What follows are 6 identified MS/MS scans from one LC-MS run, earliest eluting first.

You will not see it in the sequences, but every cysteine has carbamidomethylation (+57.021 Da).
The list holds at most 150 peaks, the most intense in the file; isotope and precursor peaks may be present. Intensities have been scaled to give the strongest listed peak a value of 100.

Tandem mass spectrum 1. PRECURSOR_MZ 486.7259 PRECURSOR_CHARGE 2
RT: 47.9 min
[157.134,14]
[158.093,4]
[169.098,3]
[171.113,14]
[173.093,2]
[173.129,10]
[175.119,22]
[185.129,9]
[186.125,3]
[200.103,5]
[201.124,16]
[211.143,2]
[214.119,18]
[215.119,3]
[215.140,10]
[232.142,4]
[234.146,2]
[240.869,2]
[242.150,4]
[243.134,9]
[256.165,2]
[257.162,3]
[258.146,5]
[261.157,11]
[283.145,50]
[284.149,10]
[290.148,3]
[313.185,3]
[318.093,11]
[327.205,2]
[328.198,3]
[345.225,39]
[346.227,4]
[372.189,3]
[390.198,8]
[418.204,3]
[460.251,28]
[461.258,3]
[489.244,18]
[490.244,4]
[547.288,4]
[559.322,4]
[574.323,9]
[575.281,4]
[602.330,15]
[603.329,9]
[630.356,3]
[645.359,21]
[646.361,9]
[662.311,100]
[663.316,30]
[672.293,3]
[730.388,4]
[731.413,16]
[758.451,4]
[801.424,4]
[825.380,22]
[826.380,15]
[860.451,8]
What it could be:
1. FYSDDLGR | 99%
Fragment assignments: {"175.119": "y1 +R", "232.142": "y2 +G", "345.225": "y3 +L", "460.251": "y4 +D", "575.281": "y5 +D", "662.311": "y6 +S", "825.380": "y7 +Y", "158.093": "y1-NH3", "328.198": "y3-NH3", "283.145": "a2", "171.113": "int. LG", "318.093": "int. SDD", "284.149": "a2 iso1", "346.227": "y3 iso1", "461.258": "y4 iso1", "663.316": "y6 iso1", "826.380": "y7 iso1"}

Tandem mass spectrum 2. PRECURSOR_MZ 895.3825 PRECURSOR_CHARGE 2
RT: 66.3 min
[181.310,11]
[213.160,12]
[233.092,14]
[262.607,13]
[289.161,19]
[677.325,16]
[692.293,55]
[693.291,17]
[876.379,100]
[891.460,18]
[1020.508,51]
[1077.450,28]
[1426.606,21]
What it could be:
1. YSLDAYSNPSPMDDSK | 90%
Fragment assignments: {"692.293": "y6", "876.379": "y8 +PS", "1077.450": "y10 +SN", "1426.606": "y13 +DAY", "233.092": "b2-H2O", "693.291": "y6 iso1"}

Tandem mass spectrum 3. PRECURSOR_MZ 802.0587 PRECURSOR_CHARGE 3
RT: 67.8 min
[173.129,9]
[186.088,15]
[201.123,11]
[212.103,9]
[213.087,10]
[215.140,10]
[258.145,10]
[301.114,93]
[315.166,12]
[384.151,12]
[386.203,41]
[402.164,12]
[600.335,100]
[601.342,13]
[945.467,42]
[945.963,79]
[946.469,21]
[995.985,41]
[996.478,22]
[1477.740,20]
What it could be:
1. AGGDITPDSIGTTNFNKDPNLEK | 90%
Fragment assignments: {"600.335": "y5", "1477.740": "y13", "945.467": "y17 2+", "995.985": "y18 2+ +T", "186.088": "b3 +AGG", "301.114": "b4 +D", "258.145": "y2-H2O", "173.129": "int. SI-CO", "201.123": "int. SI", "212.103": "int. PN", "213.087": "int. PD", "215.140": "int. IT", "601.342": "y5 iso1", "945.963": "y17 2+ iso1", "946.469": "y17 2+ iso2", "996.478": "y18 2+ iso1"}

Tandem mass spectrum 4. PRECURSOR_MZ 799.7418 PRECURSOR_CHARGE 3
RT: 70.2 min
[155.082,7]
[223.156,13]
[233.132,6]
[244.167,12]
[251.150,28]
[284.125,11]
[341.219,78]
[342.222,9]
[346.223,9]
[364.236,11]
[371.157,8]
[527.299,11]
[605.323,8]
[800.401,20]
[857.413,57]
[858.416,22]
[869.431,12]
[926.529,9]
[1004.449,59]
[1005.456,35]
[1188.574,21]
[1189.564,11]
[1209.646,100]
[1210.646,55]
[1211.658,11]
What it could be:
1. HIIYTNDM[Oxidation]IAPGESVNIATPPK | 90%
Fragment assignments: {"244.167": "y2 +PK", "341.219": "y3 +P", "926.529": "y9", "1209.646": "y12 +PGE", "605.323": "y12 2+", "251.150": "b2 +HI", "364.236": "b3 +I", "527.299": "b4 +Y", "857.413": "b7 +TND", "1004.449": "b8 +M[Oxidation]", "1188.574": "b10 +IA", "346.223": "b3-H2O", "223.156": "a2", "155.082": "int. PG", "284.125": "int. PGE", "371.157": "int. PGES", "342.222": "y3 iso1", "858.416": "b7 iso1", "1005.456": "b8 iso1", "1210.646": "y12 iso1", "1211.658": "y12 iso2"}

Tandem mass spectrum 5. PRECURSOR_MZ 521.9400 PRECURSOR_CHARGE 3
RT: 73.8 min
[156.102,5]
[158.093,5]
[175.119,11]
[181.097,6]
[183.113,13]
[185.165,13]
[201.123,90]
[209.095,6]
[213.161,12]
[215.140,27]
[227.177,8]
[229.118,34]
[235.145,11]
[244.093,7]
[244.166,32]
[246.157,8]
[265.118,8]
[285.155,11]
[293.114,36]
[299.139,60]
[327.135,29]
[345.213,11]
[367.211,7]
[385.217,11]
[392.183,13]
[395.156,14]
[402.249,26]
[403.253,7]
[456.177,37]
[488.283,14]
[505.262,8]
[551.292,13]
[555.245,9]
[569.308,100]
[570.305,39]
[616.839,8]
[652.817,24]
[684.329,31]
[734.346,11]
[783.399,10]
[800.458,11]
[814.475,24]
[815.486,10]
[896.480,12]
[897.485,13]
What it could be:
1. YYEVILVDPSHTK | 99%
Fragment assignments: {"385.217": "y3 +HTK", "569.308": "y5 +PS", "285.155": "y5 2+", "684.329": "y6 +D", "783.399": "y7 +V", "896.480": "y8 +L", "327.135": "b2 +YY", "456.177": "b3 +E", "555.245": "b4 +V", "367.211": "y3-H2O", "551.292": "y5-H2O", "299.139": "a2", "392.183": "int. YEV", "505.262": "int. YEVI", "897.485": "y8 iso1"}

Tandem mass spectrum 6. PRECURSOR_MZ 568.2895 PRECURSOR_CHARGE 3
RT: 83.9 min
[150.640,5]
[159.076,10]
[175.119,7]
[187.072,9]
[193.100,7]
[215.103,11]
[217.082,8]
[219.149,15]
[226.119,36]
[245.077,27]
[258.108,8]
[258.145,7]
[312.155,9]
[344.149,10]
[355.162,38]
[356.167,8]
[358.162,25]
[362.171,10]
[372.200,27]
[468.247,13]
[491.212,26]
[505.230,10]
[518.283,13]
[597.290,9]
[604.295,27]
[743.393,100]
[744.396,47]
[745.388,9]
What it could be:
1. FVDEIVDAAPQELEK | 90%
Fragment assignments: {"518.283": "y4", "743.393": "y6 +PQ", "372.200": "y6 2+", "362.171": "b3 +FVD", "491.212": "b4 +E", "604.295": "b5 +I", "258.145": "y2-H2O", "219.149": "a2", "159.076": "int. DA-CO", "187.072": "int. DA", "215.103": "int. VD", "217.082": "int. DE-CO", "226.119": "int. PQ", "245.077": "int. DE", "258.108": "int. QE", "355.162": "int. PQE", "358.162": "int. DEI", "468.247": "int. PQEL", "597.290": "int. PQELE", "356.167": "int. PQE iso1", "744.396": "y6 iso1"}

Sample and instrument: Sample details: organism: Thalassiosira pseudonana; strain: CCMP1335; material: whole cells; treatment: cobalt added (no zinc); time: log phase; medium: EDTA-buffered trace metal seawater medium. Proteolysis was carried out with trypsin. The instrument in this experiment was Q Exactive.